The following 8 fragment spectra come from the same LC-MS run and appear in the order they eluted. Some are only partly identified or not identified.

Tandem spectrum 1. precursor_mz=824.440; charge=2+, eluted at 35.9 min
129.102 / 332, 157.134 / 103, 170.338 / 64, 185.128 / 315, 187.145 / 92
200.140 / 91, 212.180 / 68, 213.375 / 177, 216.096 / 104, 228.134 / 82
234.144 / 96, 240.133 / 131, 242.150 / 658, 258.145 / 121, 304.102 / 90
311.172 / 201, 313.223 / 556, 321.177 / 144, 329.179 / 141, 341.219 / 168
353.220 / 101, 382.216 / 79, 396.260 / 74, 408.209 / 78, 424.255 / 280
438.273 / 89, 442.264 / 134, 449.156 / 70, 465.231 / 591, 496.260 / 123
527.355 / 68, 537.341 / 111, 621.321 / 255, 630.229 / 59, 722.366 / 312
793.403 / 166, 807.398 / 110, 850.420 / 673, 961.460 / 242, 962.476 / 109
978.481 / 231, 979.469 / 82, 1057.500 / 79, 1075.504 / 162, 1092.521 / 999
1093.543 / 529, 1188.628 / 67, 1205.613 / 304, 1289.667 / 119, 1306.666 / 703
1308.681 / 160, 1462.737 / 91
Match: LAGVTINQGATGVGSSSK at M+1
Certainty: 99%
Alternative assignments: none
Assigned peaks: 234.144 is y2+, 321.177 is y3+, 408.209 is y4+, 465.231 is y5+, 621.321 is y7+, 722.366 is y8+, 793.403 is y9+, 850.420 is y10+, 978.481 is y11+, 1092.521 is y12+, 1205.613 is y13+, 1306.666 is y14+, 1462.737 is y16+, 185.128 is b2+, 242.150 is b3+, 341.219 is b4+, 442.264 is b5+, 129.102 is y1-H2O+, 961.460 is y11-NH3+, 1075.504 is y12-NH3+, 424.255 is b5-H2O+, 537.341 is b6-H2O+, 1308.681 is b15-H2O+, 157.134 is a2+, 313.223 is a4+, 200.140 is int IN-CO, 228.134 is int IN, 240.133 is int GVT-H2O, 258.145 is int GVT, 311.172 is int TIN-H2O, 329.179 is int TIN

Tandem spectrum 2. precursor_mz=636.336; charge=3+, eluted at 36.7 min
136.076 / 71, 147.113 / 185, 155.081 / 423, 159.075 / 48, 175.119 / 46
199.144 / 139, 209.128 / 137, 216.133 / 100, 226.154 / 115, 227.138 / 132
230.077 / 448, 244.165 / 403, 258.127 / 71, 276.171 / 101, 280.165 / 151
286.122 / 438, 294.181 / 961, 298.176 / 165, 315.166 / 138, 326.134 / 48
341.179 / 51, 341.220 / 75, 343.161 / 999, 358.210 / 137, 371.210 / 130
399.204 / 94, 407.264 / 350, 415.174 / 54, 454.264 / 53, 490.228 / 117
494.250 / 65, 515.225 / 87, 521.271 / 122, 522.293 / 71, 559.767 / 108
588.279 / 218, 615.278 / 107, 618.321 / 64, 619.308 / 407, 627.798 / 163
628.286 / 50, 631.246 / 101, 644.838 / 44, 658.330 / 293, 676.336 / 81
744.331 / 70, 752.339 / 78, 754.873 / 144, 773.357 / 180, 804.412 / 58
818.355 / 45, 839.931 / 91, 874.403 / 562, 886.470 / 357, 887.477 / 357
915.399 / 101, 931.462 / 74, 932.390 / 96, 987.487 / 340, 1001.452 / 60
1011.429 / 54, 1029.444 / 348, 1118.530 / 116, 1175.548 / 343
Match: LSAVGYGEDKPIATNNTR at M+1
Certainty: 45%
Alternative assignments: another sequence or form (prob. 55%)
Assigned peaks: 175.119 is y1+, 276.171 is y2+, 676.336 is y6+, 886.470 is y8+, 658.330 is y12++, 588.279 is y5-NH3+, 874.403 is b9-H2O+, 244.165 is a3+, 136.076 is immonium Y, 887.477 is y8+ 13C

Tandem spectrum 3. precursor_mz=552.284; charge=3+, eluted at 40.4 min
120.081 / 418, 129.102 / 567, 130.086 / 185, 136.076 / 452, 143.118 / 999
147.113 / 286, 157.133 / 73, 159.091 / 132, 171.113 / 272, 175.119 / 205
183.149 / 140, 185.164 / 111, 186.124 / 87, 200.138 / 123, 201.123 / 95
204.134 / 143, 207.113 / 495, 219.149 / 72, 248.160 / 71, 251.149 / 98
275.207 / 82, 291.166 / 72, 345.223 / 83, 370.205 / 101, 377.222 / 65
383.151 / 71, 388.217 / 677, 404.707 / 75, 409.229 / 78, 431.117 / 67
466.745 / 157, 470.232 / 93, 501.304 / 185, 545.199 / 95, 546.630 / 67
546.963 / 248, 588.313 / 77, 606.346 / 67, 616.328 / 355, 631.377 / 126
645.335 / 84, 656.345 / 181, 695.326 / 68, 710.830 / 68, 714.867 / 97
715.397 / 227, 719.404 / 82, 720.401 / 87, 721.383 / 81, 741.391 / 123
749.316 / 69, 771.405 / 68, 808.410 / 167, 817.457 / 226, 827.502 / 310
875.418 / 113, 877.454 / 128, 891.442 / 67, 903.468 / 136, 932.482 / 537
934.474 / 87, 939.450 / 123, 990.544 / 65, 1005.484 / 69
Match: LHHLSYGMVDLPSGK at M+1
Certainty: 99%
Alternative assignments: none
Assigned peaks: 147.113 is y1+, 204.134 is y2+, 291.166 is y3+, 501.304 is y5+, 616.328 is y6+, 715.397 is y7+, 903.468 is y9+, 251.149 is b2+, 808.410 is b7+, 404.707 is b7++, 939.450 is b8+, 470.232 is b8++, 129.102 is y1-H2O+, 130.086 is y1-NH3+, 186.124 is y2-H2O+, 370.205 is y4-H2O+, 136.076 is immonium Y

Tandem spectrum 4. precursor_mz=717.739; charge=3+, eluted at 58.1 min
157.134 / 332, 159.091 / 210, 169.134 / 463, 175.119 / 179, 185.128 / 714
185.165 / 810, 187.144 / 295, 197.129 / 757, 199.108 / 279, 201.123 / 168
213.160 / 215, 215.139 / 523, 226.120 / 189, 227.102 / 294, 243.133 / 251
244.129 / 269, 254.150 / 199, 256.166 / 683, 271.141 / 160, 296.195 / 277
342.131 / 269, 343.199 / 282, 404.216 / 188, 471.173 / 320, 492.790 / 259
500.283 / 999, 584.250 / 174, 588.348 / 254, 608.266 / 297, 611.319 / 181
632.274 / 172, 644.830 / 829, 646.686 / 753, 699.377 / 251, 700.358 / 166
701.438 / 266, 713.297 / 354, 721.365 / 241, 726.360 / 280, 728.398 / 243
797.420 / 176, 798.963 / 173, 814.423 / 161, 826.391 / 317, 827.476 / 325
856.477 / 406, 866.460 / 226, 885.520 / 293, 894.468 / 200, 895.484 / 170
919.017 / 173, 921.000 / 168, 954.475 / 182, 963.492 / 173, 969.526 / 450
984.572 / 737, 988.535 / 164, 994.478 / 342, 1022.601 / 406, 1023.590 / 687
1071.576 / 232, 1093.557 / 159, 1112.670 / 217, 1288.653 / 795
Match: VIPEDEIEIKPQISGIIEK at M+1
Certainty: 90%
Alternative assignments: none
Assigned peaks: 984.572 is y9+, 492.790 is y9++, 1112.670 is y10+, 798.963 is y14++, 856.477 is y15++, 921.000 is y16++, 969.526 is y17++, 646.686 is y17+++, 213.160 is b2+, 185.165 is a2+

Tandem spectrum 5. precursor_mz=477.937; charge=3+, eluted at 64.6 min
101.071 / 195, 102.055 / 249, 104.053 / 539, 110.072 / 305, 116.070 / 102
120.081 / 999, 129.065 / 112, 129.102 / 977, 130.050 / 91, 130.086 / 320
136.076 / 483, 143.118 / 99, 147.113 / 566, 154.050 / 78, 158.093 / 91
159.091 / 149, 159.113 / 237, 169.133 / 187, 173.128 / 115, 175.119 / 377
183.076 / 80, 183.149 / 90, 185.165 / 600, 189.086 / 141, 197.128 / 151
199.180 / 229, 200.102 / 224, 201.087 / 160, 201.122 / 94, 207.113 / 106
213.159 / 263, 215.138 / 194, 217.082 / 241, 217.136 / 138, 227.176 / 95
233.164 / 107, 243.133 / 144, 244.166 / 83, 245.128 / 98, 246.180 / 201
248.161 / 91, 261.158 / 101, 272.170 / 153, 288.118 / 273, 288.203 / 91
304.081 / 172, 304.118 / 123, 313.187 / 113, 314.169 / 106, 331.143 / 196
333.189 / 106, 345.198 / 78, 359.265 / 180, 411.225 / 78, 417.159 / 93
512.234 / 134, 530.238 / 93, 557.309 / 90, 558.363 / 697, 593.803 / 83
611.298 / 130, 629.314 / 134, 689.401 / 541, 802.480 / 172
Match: LVSEAELMAQIVK at M+1
Certainty: 99%
Alternative assignments: none
Assigned peaks: 147.113 is y1+, 246.180 is y2+, 359.265 is y3+, 244.166 is y4++, 558.363 is y5+, 689.401 is y6+, 802.480 is y7+, 213.159 is b2+, 629.314 is b6+, 129.102 is y1-H2O+, 130.086 is y1-NH3+, 411.225 is b4-H2O+, 611.298 is b6-H2O+, 185.165 is a2+, 288.118 is int SEA, 313.187 is int AQI, 314.169 is int AEL, 331.143 is int MAQ, 417.159 is int SEAE, 101.071 is immonium Q, 102.055 is immonium E, 104.053 is immonium M

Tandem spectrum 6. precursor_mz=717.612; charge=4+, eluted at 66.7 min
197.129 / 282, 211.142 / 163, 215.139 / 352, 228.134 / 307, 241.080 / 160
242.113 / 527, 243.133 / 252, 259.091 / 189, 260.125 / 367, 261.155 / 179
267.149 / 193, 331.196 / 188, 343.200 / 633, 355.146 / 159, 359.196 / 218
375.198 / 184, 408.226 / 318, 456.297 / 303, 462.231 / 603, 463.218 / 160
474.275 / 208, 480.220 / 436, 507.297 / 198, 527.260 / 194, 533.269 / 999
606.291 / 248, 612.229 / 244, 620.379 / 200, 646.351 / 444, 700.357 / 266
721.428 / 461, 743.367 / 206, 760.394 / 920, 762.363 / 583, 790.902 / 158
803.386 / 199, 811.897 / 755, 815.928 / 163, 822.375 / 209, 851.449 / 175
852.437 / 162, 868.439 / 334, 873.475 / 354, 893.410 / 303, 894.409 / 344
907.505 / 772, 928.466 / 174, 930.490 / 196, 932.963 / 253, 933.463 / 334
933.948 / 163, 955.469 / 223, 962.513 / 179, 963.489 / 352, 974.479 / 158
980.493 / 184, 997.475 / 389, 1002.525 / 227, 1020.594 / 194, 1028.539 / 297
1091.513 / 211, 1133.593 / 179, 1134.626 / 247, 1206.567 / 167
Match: NDIHPTKEGLTMGEVIEEINLASNNK at M+1
Certainty: 90%
Alternative assignments: none
Assigned peaks: 261.155 is y2+, 375.198 is y3+, 462.231 is y4+, 533.269 is y5+, 646.351 is y6+, 760.394 is y7+, 873.475 is y8+, 1002.525 is y9+, 480.220 is b4+, 762.363 is b14++, 811.897 is b15++, 868.439 is b16++, 932.963 is b17++, 997.475 is b18++, 743.367 is y7-NH3+, 974.479 is b9-H2O+, 803.386 is b15-NH3++, 359.196 is int TKE, 933.463 is b17++ 13C

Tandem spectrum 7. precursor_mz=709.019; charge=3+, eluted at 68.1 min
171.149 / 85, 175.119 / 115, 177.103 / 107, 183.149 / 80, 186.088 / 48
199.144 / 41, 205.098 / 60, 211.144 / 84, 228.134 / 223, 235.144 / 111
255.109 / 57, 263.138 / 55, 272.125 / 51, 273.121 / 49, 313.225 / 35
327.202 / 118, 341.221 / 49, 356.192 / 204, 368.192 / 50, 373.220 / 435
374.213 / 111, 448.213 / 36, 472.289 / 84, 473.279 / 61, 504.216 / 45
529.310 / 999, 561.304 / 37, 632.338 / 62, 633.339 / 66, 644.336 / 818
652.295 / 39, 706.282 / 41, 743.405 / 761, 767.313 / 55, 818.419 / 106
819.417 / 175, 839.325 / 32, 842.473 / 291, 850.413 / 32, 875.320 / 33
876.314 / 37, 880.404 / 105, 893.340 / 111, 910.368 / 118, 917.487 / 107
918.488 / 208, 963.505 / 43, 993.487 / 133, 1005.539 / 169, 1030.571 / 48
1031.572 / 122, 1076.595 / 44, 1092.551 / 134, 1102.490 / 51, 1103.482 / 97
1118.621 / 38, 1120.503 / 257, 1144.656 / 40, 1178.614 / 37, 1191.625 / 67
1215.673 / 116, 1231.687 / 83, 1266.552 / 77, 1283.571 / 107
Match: GFNSFGN[+0.9840]NAPLYVVDGVPTR
Certainty: 35%
Alternative assignments: GFN[+0.9840]SFGNNAPLYVVDGVPTR (prob. 35%); GFNSFGNN[+0.9840]APLYVVDGVPTR (prob. 30%)
Positional isomers that this scan does not fully resolve.
Assigned peaks for the first candidate: 175.119 is y1+, 373.220 is y3+, 472.289 is y4+, 529.310 is y5+, 644.336 is y6+, 743.405 is y7+, 842.473 is y8+, 1005.539 is y9+, 1118.621 is y10+, 1215.673 is y11+, 205.098 is b2+, 839.325 is b8+, 910.368 is b9+, 1120.503 is b11+, 1283.571 is b12+, 356.192 is y3-NH3+, 228.134 is y4-NH3++, 893.340 is b9-NH3+, 1102.490 is b11-H2O+, 1103.482 is b11-NH3+, 1266.552 is b12-NH3+, 177.103 is a2+, 171.149 is int VV-CO, 183.149 is int PL-CO, 186.088 is int NA, 199.144 is int VV, 211.144 is int PL, 235.144 is int YV-CO, 263.138 is int YV, 272.125 is int VDG, 473.279 is int PLYV

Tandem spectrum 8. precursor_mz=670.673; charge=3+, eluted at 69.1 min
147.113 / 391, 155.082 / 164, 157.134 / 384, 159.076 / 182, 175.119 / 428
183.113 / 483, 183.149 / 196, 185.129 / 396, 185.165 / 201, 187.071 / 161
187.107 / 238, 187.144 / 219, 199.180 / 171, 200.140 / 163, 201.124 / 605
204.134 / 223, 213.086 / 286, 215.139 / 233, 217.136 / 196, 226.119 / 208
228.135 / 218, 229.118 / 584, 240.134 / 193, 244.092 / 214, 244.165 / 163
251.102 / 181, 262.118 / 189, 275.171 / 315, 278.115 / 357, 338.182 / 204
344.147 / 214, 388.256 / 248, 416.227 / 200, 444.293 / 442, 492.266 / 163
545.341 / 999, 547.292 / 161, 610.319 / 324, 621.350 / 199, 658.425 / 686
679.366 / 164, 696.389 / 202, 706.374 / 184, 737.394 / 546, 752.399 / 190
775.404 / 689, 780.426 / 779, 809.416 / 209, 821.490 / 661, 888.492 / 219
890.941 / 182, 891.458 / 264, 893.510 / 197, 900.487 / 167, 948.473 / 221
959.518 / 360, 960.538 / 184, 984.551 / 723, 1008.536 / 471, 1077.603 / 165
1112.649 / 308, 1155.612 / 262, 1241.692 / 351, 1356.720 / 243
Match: LDYNFDEKYYLTGVLR at M+1
Certainty: 99%
Alternative assignments: none
Assigned peaks: 175.119 is y1+, 444.293 is y4+, 545.341 is y5+, 658.425 is y6+, 821.490 is y7+, 984.551 is y8+, 1112.649 is y9+, 1241.692 is y10+, 621.350 is y10++, 1356.720 is y11+, 752.399 is y12++, 809.416 is y13++, 948.473 is y15++, 229.118 is b2+, 201.124 is a2+

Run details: organism=Maribacter sp. MAR_2009_72. The sample: strain: MAR_2009_72 (DSM 29384); material: cells; medium: HaHa_100V with 0.3 g/L casamino acids; treatment: galactose; dose: 2 g/L; time: harvest at OD600 0.25. The protease here was trypsin. Instrument and fragmentation method: Q Exactive HF, HCD.